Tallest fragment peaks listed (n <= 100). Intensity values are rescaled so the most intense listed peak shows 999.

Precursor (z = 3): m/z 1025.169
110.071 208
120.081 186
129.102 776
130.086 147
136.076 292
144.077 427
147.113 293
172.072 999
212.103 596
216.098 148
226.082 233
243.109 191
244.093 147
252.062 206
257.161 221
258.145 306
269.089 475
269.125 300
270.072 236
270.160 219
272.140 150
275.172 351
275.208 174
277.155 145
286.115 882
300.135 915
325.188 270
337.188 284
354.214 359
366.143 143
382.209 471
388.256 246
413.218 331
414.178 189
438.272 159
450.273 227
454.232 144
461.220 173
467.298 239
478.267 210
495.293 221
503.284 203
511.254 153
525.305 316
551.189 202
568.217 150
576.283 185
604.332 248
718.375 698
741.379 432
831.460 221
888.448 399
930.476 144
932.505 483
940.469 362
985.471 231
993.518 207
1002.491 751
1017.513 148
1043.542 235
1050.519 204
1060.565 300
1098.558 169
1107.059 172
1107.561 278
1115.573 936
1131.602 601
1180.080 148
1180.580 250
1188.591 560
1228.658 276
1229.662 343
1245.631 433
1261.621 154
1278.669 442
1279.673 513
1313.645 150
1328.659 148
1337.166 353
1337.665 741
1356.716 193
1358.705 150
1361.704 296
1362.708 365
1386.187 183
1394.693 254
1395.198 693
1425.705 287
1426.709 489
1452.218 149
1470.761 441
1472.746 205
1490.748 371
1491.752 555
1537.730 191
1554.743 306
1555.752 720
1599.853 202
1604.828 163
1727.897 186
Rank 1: (+42.01)-QN(+0.98)PW(+15.99)IYLNEEEKNQILNFSESYKK, very likely; or (+42.01)-QNPW(+15.99)IYLNEEEKNQILNFSESYKK as its M+1 isotope, long shot; or (+42.01)-Q(+0.98)NPW(+15.99)IYLNEEEKNQILNFSESYKK, long shot
Modified residues: acetylation on the N-terminus, deamidation on N2 and oxidation on W4
Molecular formula: C139H205N33O46
Matched intensity: 35%
Measured neutral mass: 3072.485 Da
Fragment annotation (best match):
120.081  imm F
129.102  y1-H2O+
130.086  y1-NH3+
136.076  imm Y
147.113  y1+
275.208  y2+
413.218  int(PW(+15.99)I)
438.272  y3+
525.305  y4+
576.283  int(PW(+15.99)IY)
741.379  y6+
888.448  y7+
985.471  y8-NH3+
1002.491  y8+
1050.519  y17++
1098.558  y9-NH3+
1107.059  y18++
1107.561  y18++ isotope
1115.573  y9+
1180.080  y19-NH3++
1180.580  y19-NH3++ isotope
1188.591  y19++
1228.658  y10+
1229.662  y10+ isotope
1337.166  y21-H2O++
1337.665  y21-NH3++
1356.716  y11+
1386.187  y22-NH3++
1394.693  y22++
1395.198  y22++ isotope
1452.218  y23++
1470.761  y12+
1727.897  y14+

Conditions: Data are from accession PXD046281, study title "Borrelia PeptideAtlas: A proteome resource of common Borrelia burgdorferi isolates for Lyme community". Sample: Borreliella burgdorferi. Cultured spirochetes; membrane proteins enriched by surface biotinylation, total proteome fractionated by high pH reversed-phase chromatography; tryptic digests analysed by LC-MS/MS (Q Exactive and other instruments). The sample: run type: fraction series; strain: B31-5A4; extract: total proteome, high pH reversed-phase fractionation; fraction: fraction 6.